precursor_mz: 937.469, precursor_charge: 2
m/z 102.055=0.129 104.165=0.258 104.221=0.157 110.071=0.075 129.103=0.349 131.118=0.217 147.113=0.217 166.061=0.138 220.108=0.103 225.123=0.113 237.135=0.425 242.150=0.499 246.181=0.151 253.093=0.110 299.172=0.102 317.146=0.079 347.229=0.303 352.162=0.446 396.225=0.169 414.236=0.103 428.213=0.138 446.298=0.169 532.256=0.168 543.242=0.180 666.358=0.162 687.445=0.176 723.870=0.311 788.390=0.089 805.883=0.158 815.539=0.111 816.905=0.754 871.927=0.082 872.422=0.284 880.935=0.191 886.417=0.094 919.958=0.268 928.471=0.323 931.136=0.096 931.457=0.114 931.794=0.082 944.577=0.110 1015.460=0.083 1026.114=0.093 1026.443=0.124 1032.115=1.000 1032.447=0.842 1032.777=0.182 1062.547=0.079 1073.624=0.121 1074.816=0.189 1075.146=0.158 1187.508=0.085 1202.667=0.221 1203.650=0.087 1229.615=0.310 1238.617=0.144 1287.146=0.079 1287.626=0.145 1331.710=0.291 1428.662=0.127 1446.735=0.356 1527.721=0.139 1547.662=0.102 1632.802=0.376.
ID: LQGEN(deam)EEEEKGAIVTVK [0.99]
Modified residues: deamidation on N5 | Chemical formula: C79H132N20O32 | Theoretical neutral mass: 1872.9317 Da | Neutral mass: 1872.923 Da
What each peak is:
102.06 immonium E
129.10 y(1)-H2O
147.11 y(1)
225.12 b(2)-NH3
242.15 b(2)
246.18 y(2)
299.17 b(3)
347.23 y(3)
428.21 b(4)
446.30 y(4)
543.24 b(5)
666.36 y(12)++
687.45 y(7)
723.87 y(13)++
788.39 y(14)++
805.88 b(15)-H2O++
815.54 y(8)
816.91 y(15)++
871.93 y(16)-H2O++
872.42 y(16)-NH3++
880.94 y(16)++
928.47 precursor-H2O++
944.58 y(9)
1073.62 y(10)
1187.51 b(10)
1202.67 y(11)
1331.71 y(12)
1428.66 b(13)
1446.74 y(13)
1527.72 b(14)
1632.80 y(15)

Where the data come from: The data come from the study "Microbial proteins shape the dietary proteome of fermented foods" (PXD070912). Conditions of this sample: material: tempeh; extract: SDS lysate, S-Trap tryptic peptides. The proteins were cleaved with trypsin. Acquired on Orbitrap Exploris 480 with HCD.